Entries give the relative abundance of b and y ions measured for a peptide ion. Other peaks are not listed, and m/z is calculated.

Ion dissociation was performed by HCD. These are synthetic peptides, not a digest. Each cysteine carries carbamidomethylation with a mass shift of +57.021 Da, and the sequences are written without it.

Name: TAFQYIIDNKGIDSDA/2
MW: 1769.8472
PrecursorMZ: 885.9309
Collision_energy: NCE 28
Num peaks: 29
173.092 36 b2
205.082 21 y2
292.114 9 y3
320.160 30 b3
407.141 13 y4
448.219 43 b4
520.225 2 y5
611.282 57 b5
626.322 3 b11^2
662.325 1 y12^2
705.341 16 y7
724.366 31 b6
726.354 3 y13^2
740.378 4 b13^2
799.888 5 y14^2
819.384 41 y8
837.451 10 b7
841.407 6 b15^2
934.411 67 y9
952.477 3 b8
1047.495 100 y10
1066.520 2 b9
1160.579 73 y11
1251.637 8 b11
1323.643 62 y12
1364.721 15 b12
1451.701 8 y13
1479.748 7 b13
1598.770 4 y14

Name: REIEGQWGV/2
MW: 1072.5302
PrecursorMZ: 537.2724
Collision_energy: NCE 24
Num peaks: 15
118.086 8 y1
175.108 37 y2
286.151 1 b2
357.182 4 b6^2
361.187 28 y3
450.222 10 b7^2
478.733 22 b8^2
528.278 20 b4
546.267 2 y5
585.299 4 b5
675.310 2 y6
713.358 100 b6
788.394 1 y7
899.437 55 b7
956.458 20 b8

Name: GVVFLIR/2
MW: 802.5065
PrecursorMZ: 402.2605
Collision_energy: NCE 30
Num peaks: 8
157.097 24 b2
175.119 36 y1
256.166 9 b3
288.203 11 y2
401.287 44 y3
403.234 7 b4
548.355 100 y4
647.424 70 y5

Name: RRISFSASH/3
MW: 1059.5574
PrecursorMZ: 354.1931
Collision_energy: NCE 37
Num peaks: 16
156.077 100 y1
157.108 10 b2^2
243.109 19 y2
257.166 9 b4^2
313.210 2 b2
314.146 4 y3
330.701 7 b5^2
374.217 30 b6^2
401.178 8 y4
409.735 8 b7^2
453.251 2 b8^2
513.326 2 b4
548.246 1 y5
660.394 5 b5
747.426 5 b6
818.463 4 b7

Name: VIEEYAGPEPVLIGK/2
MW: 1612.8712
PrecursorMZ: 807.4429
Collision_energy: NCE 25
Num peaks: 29
147.113 3 y1
204.134 40 y2
213.160 26 b2
317.218 13 y3
342.202 15 b3
426.763 2 y8^2
430.302 15 y4
455.274 2 y9^2
471.245 26 b4
490.792 1 y10^2
572.324 3 y11^2
626.424 17 y6
634.308 16 b5
636.845 1 y12^2
701.367 5 y13^2
705.345 18 b6
755.466 1 y7
762.367 12 b7
852.519 50 y8
909.540 100 y9
980.578 64 y10
988.462 4 b9
1085.515 2 b10
1143.641 32 y11
1184.583 5 b11
1272.683 16 y12
1297.667 5 b12
1401.726 18 y13
1410.751 7 b13

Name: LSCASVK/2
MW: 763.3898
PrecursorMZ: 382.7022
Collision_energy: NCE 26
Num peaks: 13
147.113 6 y1
201.123 11 b2
246.181 4 y2
282.644 4 y5^2
326.160 3 y6^2
333.213 8 y3
361.154 1 b3
404.250 10 y4
432.191 1 b4
519.223 1 b5
564.281 44 y5
618.292 1 b6
651.313 100 y6

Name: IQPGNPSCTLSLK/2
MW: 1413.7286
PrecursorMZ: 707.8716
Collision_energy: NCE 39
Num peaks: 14
147.113 41 y1
242.150 44 b2
260.197 20 y2
347.229 41 y3
453.242 10 y8^2
460.313 20 y4
561.361 22 y5
587.300 7 y11^2
721.391 27 y6
808.423 25 y7
905.476 100 y8
1019.519 14 y9
1076.541 29 y10
1173.593 41 y11

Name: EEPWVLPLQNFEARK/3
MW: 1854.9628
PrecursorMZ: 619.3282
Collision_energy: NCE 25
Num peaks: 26
147.113 2 y1
187.629 1 y3^2
259.092 34 b2
303.214 1 y2
325.685 1 y5^2
356.145 2 b3
374.251 5 y3
382.706 4 y6^2
446.735 5 y7^2
503.294 7 y4
542.225 1 b4
551.804 90 y9^2
608.346 100 y10^2
641.293 2 b5
650.362 6 y5
657.880 78 y11^2
750.920 35 y12^2
754.377 1 b6
764.405 12 y6
799.446 93 y13^2
892.464 5 y7
964.514 1 b8
1005.548 2 y8
1102.600 18 y9
1215.684 3 y10
1314.753 2 y11

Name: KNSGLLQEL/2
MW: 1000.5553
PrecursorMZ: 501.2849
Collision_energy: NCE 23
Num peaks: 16
132.102 44 y1
261.145 30 y2
307.187 8 b6^2
330.177 3 b3
371.216 17 b7^2
387.199 2 b4
389.203 19 y3
435.738 36 b8^2
500.283 52 b5
502.287 12 y4
613.367 81 b6
615.371 1 y5
672.393 1 y6
741.425 100 b7
759.425 2 y7
870.468 66 b8

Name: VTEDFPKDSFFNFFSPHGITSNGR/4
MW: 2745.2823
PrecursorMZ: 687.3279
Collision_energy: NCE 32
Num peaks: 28
175.119 16 y1
201.123 87 b2
421.217 81 y8^2
433.215 12 y4
445.193 13 b4
469.744 86 y9^2
513.260 28 y10^2
534.263 37 y5
586.794 47 y11^2
647.347 18 y6
660.328 47 y12^2
686.666 9 y18^3
704.369 90 y7
714.328 12 b12^2
717.350 52 y13^2
719.017 72 y19^3
768.039 33 y20^3
790.884 26 y14^2
801.043 9 b21^3
806.382 19 y21^3
841.427 28 y8
849.396 42 y22^3
938.480 100 y9
965.448 15 y17^2
1025.512 43 y10
1078.021 22 y19^2
1166.536 16 b10
1172.581 22 y11

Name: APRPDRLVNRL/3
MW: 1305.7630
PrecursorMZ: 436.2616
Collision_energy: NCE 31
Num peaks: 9
132.102 17 y1
347.193 46 b6^2
385.753 67 y6^2
402.246 26 y3
491.793 100 y8^2
501.314 53 y4
510.291 19 b9^2
537.278 79 b5
614.398 44 y5

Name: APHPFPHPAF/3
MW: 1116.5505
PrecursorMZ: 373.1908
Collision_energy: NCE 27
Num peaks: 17
166.086 100 y1
169.097 8 b2
236.121 5 y4^2
237.123 2 y2
306.156 7 b3
334.176 15 y3
392.698 13 b7^2
403.209 3 b4
441.224 5 b8^2
471.235 2 y4
475.238 5 y8^2
523.764 6 y9^2
550.277 4 b5
568.288 11 y5
647.330 7 b6
784.389 7 b7
812.409 27 y7

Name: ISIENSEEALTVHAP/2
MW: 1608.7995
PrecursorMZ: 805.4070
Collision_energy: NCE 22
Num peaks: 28
116.071 3 y1
187.108 10 y2
201.123 16 b2
314.207 3 b3
324.167 46 y3
423.235 16 y4
443.250 24 b4
524.283 100 y5
557.293 11 b5
637.367 22 y6
648.807 5 y12^2
705.349 45 y13^2
708.404 26 y7
712.357 29 b13^2
747.875 76 b14^2
748.865 14 y14^2
773.368 13 b7
837.446 21 y8
902.410 5 b8
966.489 26 y9
973.447 24 b9
1053.521 34 y10
1086.531 39 b10
1167.564 62 y11
1187.579 5 b11
1286.647 4 b12
1296.607 28 y12
1409.691 4 y13

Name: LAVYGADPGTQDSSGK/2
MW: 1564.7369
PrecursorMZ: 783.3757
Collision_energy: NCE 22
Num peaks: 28
147.113 2 y1
185.128 23 b2
204.134 3 y2
284.197 39 b3
291.166 3 y3
378.198 5 y4
438.707 2 y9^2
447.260 15 b4
493.225 5 y5
504.282 8 b5
560.249 2 y12^2
575.319 14 b6
621.284 5 y6
641.781 60 y13^2
690.346 41 b7
691.315 47 y14^2
722.332 4 y7
726.834 6 y15^2
779.353 5 y8
876.406 100 y9
945.468 2 b10
991.433 33 y10
1062.470 16 y11
1073.526 3 b11
1119.491 56 y12
1188.553 2 b12
1282.555 35 y13
1381.623 3 y14